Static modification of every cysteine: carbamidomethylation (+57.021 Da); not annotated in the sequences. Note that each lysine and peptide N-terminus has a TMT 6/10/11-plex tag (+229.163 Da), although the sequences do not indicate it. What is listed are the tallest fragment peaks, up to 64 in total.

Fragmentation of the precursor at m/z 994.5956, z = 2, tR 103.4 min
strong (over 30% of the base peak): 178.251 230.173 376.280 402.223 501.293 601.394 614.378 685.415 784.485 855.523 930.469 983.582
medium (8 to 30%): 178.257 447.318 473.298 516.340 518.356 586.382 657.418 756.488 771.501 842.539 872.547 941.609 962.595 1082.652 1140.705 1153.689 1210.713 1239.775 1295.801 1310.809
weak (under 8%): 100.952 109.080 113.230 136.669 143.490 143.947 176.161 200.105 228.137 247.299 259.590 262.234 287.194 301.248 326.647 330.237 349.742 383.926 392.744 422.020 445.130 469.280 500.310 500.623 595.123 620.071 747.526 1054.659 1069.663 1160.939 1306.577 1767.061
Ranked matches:
- GDVLAVAQVAGIM[Oxidation]AAK - 99%
Formula: C82[13C]8H156N20[15N]2O25S; Monoisotopic mass: 1987.1542 Da; Precursor mass error: +11.3 ppm; Matched intensity: 72%; Cleavages seen: 14 of 15; Precursor neutral mass: 1987.177 Da; Stretches of unproven order: I12-M13
Annotation: 376.28 y1+; 447.32 y2+; 518.36 y3+; 287.19 b1+; 402.22 b2+; 501.29 b3+; 614.38 b4+; 685.42 b5+; 784.49 b6+; 855.52 b7+; 983.58 b8+; 1082.65 b9+; 1153.69 b10+; 1210.71 b11+; 601.39 y4-CH4SO+; 771.50 y6-CH4SO+; 842.54 y7-CH4SO+; 941.61 y8-CH4SO+; 1069.66 y9-CH4SO+; 1140.71 y10-CH4SO+; 1239.78 y11-CH4SO+; 1310.81 y12-CH4SO+; 473.30 a3+; 586.38 a4+; 657.42 a5+; 756.49 a6+; 1054.66 a9+; 962.60 precursor-CH4SO++; 200.11 AQ internal; 228.14 QV internal; 230.17 intact tag

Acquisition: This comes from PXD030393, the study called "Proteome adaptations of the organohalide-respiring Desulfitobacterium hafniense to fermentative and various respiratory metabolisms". Taxon: Desulfitobacterium hafniense DCB-2. The sample: strain: DCB-2; material: cells; extract: OFF-Gel peptide fraction; fraction: 07. Protein digestion was performed with trypsin. Spectra were acquired by HCD fragmentation; the instrument was Orbitrap Fusion Lumos.